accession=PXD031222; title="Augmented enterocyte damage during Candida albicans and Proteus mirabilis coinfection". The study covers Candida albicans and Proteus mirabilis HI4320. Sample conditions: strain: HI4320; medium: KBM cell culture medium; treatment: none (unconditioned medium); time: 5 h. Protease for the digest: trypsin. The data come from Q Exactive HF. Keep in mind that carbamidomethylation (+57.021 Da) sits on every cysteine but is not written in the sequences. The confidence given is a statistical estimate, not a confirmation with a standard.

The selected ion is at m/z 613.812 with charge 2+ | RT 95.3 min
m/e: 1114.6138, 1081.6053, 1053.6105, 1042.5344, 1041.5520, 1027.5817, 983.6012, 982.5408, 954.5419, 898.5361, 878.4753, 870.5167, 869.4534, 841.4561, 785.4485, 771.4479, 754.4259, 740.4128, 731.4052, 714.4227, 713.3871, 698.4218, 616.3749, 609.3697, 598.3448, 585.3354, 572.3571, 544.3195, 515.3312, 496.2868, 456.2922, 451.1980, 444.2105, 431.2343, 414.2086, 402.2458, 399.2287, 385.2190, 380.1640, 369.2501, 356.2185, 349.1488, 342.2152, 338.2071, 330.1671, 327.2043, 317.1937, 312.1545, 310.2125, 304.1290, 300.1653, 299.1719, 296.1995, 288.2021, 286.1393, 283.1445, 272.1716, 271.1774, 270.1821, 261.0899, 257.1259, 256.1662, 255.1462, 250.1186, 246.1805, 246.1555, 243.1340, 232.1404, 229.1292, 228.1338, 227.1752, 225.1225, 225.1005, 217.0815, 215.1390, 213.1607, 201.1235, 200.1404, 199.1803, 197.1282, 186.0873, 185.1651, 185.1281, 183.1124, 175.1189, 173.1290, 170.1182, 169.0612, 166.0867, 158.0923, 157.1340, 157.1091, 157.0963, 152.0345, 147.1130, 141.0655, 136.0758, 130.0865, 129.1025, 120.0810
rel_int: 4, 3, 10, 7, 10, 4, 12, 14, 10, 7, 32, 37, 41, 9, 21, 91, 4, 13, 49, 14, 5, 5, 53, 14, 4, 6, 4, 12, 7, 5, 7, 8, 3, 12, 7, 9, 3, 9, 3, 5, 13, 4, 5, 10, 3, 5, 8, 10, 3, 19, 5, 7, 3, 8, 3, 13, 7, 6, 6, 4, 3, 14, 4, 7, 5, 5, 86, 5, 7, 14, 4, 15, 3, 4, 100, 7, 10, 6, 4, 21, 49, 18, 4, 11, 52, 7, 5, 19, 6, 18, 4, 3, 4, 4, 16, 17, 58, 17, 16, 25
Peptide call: ANYFN(deam)TLNLR, probability 99%
Modified residues: deamidation on N5
Chemical formula: C55H83N15O17
Bond coverage: 8 of 9
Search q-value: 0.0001
From protein: Ketol-acid reductoisomerase (NADP(+)) (ilvC, B4F1U6)
Taxon: Proteus mirabilis
Precursor neutral mass: 1225.609 Da
Peaks accounted for: {"Imm-F": 120.0810, "Imm-Y": 136.0758, "y1-H2O": 157.1091, "a2": 158.0923, "b2-NH3": 169.0612, "y1": 175.1189, "b2": 186.0873, "y2-NH3": 271.1774, "y2": 288.2021, "int(N(deam)TL-H2O)": 312.1545, "int(N(deam)TL)": 330.1671, "b3": 349.1488, "y3-NH3": 385.2190, "y3": 402.2458, "y7-NH3 2+": 431.2343, "int(N(deam)TLN)": 444.2105, "y4": 515.3312, "y5": 616.3749, "y6-H2O": 713.3871, "y6": 731.4052, "y7": 878.4753, "y8": 1041.5520}